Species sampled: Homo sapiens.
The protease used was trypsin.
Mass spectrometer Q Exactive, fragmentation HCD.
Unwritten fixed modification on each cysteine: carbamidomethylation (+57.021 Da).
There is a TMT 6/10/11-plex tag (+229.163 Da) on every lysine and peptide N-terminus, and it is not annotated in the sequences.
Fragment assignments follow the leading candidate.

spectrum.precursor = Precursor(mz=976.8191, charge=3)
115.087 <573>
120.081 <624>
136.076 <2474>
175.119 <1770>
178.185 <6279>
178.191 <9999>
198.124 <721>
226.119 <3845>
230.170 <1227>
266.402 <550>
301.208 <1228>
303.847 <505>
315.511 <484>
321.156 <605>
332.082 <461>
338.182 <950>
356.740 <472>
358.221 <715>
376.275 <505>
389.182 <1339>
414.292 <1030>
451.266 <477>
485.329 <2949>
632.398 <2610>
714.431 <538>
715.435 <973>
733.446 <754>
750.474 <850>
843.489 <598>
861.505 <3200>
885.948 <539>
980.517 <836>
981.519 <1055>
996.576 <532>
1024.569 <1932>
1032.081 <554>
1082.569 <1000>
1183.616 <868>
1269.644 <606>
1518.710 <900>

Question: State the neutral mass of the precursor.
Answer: (m/z − 1.00728) × 3 = 2927.435 Da.

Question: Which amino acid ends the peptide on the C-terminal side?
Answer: Arginine (R).

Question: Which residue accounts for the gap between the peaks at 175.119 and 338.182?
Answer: The peaks are 163.063 apart, matching tyrosine (Y) with residue mass 163.063.

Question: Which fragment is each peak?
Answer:
mz,ion
175.119,y1
338.182,y2
451.266,y3
980.517,y9
1269.644,y12
301.208,b1
414.292,b2
485.329,b3
632.398,b4
733.446,b5
861.505,b6
1024.569,b7
321.156,y2-NH3
715.435,b5-H2O
843.489,b6-H2O
996.576,a7
198.124,int(PQ-CO)
226.119,int(PQ)
389.182,int(QYP)
120.081,imm F
136.076,imm Y
230.170,cleaved tag

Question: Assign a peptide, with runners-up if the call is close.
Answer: AIAFTQYPQYSCSTTGSSLNAIYR
Probability: 0.99

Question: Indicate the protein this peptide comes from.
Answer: Ferrochelatase, mitochondrial (FECH, P22830), residues 185 to 208.

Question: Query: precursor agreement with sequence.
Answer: m/z (calc) = 976.8182; error = +1.0 ppm.